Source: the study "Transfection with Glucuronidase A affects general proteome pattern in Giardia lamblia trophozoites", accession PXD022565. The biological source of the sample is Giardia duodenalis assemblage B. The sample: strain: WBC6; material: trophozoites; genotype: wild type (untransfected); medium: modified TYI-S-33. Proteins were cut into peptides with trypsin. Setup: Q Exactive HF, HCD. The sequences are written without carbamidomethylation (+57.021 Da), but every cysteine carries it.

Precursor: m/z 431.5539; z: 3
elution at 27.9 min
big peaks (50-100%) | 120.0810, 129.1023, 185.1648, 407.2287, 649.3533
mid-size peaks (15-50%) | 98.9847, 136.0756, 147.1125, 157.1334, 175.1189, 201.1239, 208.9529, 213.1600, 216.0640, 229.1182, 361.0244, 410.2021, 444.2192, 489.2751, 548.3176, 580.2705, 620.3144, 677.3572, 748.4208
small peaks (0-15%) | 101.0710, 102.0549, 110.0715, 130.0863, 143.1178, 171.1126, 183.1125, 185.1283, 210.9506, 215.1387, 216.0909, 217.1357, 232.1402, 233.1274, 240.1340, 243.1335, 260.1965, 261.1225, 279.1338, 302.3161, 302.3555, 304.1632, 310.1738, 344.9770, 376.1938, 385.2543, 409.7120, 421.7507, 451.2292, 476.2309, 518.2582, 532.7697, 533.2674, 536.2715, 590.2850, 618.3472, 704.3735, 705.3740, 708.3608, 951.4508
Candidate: LDLDQKEFER
How sure: firm
Elemental formula: C56H89N15O20
Mass error: -0.7 ppm
Explained intensity: 24%
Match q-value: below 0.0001
Observed mass: 1291.640 Da
Residues whose order the peaks leave open: D4-Q5
What each peak is: imm(Q) (101.0710) | imm(E) (102.0549) | imm(F) (120.0810) | y1 (175.1189) | a2 (201.1239) | b2 (229.1182) | y2 (304.1632) | y6-H2O++ (409.7120) | y6-NH3++ (410.2021) | y3 (451.2292) | y7++ (476.2309) | y8++ (532.7697) | int. QKEF (533.2674) | y4 (580.2705) | y9++ (590.2850) | y5 (708.3608) | y7 (951.4508)
Likely interfering peptide: LVIEPYK, charge 2, m/z 431.26; its peaks: y1 (147.1125) | b2 (213.1600) | y2 (310.1738) | y3 (407.2287) | y4 (536.2715) | y5 (649.3533) | y6 (748.4208)